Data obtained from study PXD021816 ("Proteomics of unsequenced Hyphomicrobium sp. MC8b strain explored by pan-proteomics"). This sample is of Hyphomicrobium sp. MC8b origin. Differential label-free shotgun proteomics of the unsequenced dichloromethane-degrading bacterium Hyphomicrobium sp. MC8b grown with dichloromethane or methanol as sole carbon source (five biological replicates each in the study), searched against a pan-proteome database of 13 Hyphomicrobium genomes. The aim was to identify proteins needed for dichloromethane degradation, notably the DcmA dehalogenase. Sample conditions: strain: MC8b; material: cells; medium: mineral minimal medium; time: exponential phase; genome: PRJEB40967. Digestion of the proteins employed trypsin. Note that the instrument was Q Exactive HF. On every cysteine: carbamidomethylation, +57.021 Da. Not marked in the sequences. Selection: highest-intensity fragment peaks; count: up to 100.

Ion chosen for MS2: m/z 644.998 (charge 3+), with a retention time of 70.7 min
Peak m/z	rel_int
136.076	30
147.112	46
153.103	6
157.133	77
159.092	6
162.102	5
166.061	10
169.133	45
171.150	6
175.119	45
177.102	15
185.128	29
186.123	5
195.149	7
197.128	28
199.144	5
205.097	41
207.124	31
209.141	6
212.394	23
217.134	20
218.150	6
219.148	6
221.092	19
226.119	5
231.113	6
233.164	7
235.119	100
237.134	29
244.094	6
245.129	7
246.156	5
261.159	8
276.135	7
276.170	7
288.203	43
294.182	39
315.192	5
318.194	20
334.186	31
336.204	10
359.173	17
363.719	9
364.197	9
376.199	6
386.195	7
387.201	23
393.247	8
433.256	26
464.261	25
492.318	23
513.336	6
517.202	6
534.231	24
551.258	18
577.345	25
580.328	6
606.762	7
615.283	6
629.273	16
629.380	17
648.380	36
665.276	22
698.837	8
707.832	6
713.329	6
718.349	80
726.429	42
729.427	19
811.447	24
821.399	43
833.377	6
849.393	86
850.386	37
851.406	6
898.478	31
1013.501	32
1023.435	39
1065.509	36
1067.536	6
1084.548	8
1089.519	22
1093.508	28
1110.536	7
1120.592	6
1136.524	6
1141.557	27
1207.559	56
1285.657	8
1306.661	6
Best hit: ALFDRDMPFNPHVVFK
Confidence: secure, 99%
Competing matches: none found
Modified residues: none; Elemental formula: C91H133N23O22S; Calculated mass: 1931.9716 Da; Bond coverage: 10 of 15; Neutral mass: 1931.972 Da; Order taken from the database: A1-L2, F3-D6, P8-F9
Annotation: 147.112 y(1); 294.182 y(2); 393.247 y(3); 197.128 y(3)++; 492.318 y(4); 629.380 y(5); 315.192 y(5)++; 726.429 y(6); 363.719 y(6)++; 185.128 b(2); 718.349 b(6); 849.393 b(7); 1093.508 b(9); 1207.559 b(10); 276.170 y(2)-H2O; 157.133 a(2); 821.399 a(7); 334.186 internal PHV; 336.204 internal HVV; 359.173 internal PFN; 433.256 internal PHVV; 534.231 internal FDRD; 580.328 internal PHVVF